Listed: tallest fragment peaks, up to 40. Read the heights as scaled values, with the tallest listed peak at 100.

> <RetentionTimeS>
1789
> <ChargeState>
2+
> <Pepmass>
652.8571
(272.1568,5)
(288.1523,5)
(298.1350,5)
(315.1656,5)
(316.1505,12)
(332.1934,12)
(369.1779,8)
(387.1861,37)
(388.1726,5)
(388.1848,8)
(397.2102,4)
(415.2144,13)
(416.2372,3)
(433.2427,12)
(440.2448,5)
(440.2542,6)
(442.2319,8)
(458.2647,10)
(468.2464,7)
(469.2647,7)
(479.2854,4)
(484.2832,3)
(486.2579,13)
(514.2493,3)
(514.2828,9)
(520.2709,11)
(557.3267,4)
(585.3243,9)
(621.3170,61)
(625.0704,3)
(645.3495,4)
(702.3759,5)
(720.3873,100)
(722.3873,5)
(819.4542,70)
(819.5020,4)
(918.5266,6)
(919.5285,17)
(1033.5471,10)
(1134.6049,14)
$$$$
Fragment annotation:
* 272.1568 = b_3
* 288.1523 = VTS internal
* 315.1656 = y_3-NH3
* 316.1505 = VTD internal
* 332.1934 = y_3
* 369.1779 = b_4-H2O
* 387.1861 = b_4
* 433.2427 = y_4
* 468.2464 = b_5-H2O
* 486.2579 = b_5
* 520.2709 = y_5
* 557.3267 = a_6
* 585.3243 = b_6
* 621.3170 = y_6
* 702.3759 = y_7-H2O
* 720.3873 = y_7
* 819.4542 = y_8
* 918.5266 = y_9
* 1033.5471 = y_10
* 1134.6049 = y_11
Rank 1: AVTDVVVTSTNAK [confident, 99%]
Modifications: none
Elemental formula: C55H97N15O21
Bond coverage: 9 of 12
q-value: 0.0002
Species: Phocaeicola dorei

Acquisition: Species: Phocaeicola dorei CL02T00C15. Sample details: strain: CL02T00C15; medium: SAB+ broth. Digestion was done with trypsin. Acquired on timsTOF Pro.